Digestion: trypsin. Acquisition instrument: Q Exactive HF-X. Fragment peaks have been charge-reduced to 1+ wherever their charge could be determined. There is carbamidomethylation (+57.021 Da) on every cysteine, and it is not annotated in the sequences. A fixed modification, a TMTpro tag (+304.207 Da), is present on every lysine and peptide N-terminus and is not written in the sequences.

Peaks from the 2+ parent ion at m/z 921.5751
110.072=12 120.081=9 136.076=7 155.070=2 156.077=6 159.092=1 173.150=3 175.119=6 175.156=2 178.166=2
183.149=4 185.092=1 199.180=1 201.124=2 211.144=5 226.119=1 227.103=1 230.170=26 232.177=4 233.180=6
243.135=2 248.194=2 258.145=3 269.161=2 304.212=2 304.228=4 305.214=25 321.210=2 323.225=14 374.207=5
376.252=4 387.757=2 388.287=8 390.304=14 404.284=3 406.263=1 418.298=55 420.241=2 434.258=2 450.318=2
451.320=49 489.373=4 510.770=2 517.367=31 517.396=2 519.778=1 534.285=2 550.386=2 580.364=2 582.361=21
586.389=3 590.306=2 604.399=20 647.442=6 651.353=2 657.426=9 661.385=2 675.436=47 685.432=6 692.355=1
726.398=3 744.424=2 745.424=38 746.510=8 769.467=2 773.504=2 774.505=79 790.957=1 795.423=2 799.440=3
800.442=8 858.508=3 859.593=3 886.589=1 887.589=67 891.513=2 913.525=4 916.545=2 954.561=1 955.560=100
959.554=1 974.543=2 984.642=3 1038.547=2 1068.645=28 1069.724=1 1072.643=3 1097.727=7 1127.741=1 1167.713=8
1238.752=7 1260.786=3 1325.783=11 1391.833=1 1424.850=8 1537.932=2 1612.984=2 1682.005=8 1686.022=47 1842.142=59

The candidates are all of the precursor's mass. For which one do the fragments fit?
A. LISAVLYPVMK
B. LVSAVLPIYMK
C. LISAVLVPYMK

The answer is B, LVSAVLPIYMK. The matched b and y ions number 6 for A, 20 for B and 8 for C.

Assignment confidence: 0.99
What each peak is:
136.076 immonium Y
183.149 LP-CO internal
211.144 LP internal
258.145 VSA internal
305.214 tag ion
374.207 PIY internal
390.304 a1
418.298 b1
451.320 y1
489.373 a2
517.367 b2
582.361 y2
586.389 b3-H2O
604.399 b3
647.442 a4
657.426 b4-H2O
675.436 b4
745.424 y3
746.510 a5
774.505 b5
858.508 y4
859.593 a6
887.589 b6
955.560 y5
984.642 b7
1068.645 y6
1069.724 a8
1097.727 b8
1167.713 y7
1238.752 y8
1260.786 b9
1325.783 y9
1391.833 b10
1424.850 y10
1842.142 precursor